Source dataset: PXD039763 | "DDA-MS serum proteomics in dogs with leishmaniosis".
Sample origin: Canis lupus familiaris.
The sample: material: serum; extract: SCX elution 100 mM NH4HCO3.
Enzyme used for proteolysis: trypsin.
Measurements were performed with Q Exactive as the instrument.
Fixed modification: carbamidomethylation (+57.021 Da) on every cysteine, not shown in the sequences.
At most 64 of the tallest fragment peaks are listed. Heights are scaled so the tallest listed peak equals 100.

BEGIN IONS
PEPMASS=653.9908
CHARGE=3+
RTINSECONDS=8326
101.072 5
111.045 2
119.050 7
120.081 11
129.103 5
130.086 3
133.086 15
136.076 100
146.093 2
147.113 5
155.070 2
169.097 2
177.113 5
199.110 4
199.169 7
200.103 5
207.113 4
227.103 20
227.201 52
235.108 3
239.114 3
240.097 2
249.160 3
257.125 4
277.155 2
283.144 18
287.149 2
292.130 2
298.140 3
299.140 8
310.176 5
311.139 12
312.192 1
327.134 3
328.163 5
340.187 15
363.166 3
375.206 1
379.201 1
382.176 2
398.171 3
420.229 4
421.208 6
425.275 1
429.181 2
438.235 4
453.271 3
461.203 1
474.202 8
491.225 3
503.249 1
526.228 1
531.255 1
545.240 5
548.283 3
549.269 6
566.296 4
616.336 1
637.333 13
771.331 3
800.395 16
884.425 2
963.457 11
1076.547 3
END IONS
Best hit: YFYAPELLYYAQQYK
Estimated confidence: very high
Elemental formula: C98H130N18O25
Monoisotopic mass: 1958.9455 Da
Error: +2.6 ppm
Explained intensity: 76%
Bonds covered: 12 of 14
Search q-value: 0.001
Protein match: Albumin (ALB, P49822)
Organism: Canis lupus
Peptide ends: one end was not made by the enzyme
Order not fixed by the main ion series: Y1-F2, P5-E6
Peaks accounted for: 136.076 imm(Y), 227.103 int. PE, 283.144 a2, 800.395 y6, 340.187 int. PEL, 637.333 y5, 311.139 b2, 120.081 imm(F), 963.457 y7, 474.202 b3, 299.140 int. YY-28, 549.269 y4-17, 421.208 y3-17, 310.176 y2, 545.240 b4, 101.072 imm(Q), 200.103 int. AQ, 328.163 int. AQQ, 147.113 y1, 129.103 y1-18, 438.235 y3, 199.110 int. PE-28, 257.125 int. QQ, 566.296 y4, 207.113 int. YA-28, 327.134 int. YY, 249.160 int. LY-28, 235.108 int. YA, 363.166 int. YAQ, 548.283 y4-18, 491.225 int. YAQQ, 298.140 int. APE, 771.331 b6, 1076.547 y8, 130.086 y1-17, 453.271 int. PELL, 398.171 int. YYA, 382.176 int. FYA, 277.155 int. LY, 292.130 int. QY, 884.425 b7, 169.097 int. AP, 616.336 int. PELLY, 461.203 int. YAPE, 526.228 int. YYAQ